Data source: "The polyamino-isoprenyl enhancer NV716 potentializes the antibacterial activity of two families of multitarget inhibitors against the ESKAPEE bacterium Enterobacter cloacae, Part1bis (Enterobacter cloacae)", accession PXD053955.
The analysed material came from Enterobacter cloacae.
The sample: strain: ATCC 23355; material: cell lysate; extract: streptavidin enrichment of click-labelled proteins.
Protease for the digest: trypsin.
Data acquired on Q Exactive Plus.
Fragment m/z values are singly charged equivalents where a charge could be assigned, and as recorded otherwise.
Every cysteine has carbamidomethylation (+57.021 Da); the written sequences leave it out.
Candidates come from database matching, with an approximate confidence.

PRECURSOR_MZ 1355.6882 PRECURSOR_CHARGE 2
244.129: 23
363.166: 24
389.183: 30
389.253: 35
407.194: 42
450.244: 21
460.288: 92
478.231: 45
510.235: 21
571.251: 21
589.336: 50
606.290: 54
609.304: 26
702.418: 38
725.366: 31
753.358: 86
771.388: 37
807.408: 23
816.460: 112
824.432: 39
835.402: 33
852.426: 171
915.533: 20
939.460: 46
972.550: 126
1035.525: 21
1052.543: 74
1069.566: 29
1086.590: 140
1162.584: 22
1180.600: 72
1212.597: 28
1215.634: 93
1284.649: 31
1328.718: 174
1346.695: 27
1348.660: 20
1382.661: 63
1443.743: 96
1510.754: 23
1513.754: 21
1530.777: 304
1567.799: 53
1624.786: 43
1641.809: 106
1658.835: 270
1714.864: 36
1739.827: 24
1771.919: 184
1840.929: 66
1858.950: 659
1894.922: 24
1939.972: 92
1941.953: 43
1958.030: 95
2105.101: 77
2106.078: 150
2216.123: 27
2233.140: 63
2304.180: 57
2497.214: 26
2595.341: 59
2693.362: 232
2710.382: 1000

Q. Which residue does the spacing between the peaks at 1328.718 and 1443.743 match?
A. Spacing 115.025 -> aspartate (D), residue mass 115.027.

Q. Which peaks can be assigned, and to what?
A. 389.253: y3; 460.288: y4; 589.336: y5; 702.418: y6; 816.460: y7; 915.533: y8; 972.550: y9; 1086.590: y10; 1215.634: y11; 1328.718: y12; 1443.743: y13; 1530.777: y14; 1658.835: y15; 1771.919: y16; 1858.950: y17; 1958.030: y18; 2105.101: y19; 2233.140: y20; 2304.180: y21; 2595.341: y23; 244.129: b2; 407.194: b3; 478.231: b4; 606.290: b5; 753.358: b6; 852.426: b7; 939.460: b8; 1052.543: b9; 1180.600: b10; 1382.661: b12; 1624.786: b14; 1894.922: b17; 1069.566: y10-NH3; 1513.754: y14-NH3; 1641.809: y15-NH3; 1840.929: y17-H2O; 2216.123: y20-NH3; 389.183: b3-H2O; 835.402: b7-NH3; 1035.525: b9-NH3; 1162.584: b10-H2O; 725.366: a6; 824.432: a7; 1346.695: precursor-H2O²⁺; 2710.382: precursor; 363.166: int YAQ; 510.235: int YAQF

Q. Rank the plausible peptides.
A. DKYAQFVSLQSDLENGVNLEATIR (99%)

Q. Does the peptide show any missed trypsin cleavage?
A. Yes; the enzyme missed 1, after K2.

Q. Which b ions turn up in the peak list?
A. b2, b3, b4, b5, b6, b7, b8, b9, b10, b12, b14 and b17.

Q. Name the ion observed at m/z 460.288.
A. That peak, m/z 460.288, is y4: the last 4 residues (ATIR), charge 1+.